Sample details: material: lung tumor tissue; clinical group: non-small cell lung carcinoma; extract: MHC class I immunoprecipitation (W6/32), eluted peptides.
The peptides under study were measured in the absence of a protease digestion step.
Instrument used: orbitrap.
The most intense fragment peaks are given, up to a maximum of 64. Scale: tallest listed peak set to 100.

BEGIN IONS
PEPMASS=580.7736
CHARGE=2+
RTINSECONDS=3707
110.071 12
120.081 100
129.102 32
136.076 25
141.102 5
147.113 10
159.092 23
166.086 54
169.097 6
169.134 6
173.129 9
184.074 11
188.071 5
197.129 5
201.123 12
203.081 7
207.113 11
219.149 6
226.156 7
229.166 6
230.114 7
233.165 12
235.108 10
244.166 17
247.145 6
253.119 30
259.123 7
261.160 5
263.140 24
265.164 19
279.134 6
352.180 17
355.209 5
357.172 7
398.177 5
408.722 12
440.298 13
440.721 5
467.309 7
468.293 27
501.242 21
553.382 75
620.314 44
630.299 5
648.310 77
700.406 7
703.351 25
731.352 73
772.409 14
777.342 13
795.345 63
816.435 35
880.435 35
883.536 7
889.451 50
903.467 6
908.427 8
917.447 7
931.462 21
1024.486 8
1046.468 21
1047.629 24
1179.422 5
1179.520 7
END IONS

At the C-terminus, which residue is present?
It is phenylalanine (F).

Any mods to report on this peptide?
Yes, the peptide has oxidation on M6.

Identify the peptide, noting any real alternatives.
TQRDFM[Oxidation]LSF
Probability: 0.99

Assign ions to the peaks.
{"y1": 166.09, "y2": 253.12, "b2": 230.11, "b4": 501.24, "b5": 648.31, "b6": 795.35, "b6++": 398.18, "b7": 908.43, "y2-H2O": 235.11, "b5-H2O": 630.30, "b6-CH4SO": 731.35, "b6-H2O": 777.34, "b8-CH4SO": 931.46, "a5": 620.31, "a7": 880.44, "imm(F)": 120.08}

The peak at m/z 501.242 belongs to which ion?
That's b4 at m/z 501.242, in other words the first 4 residues (TQRD), charge 1+.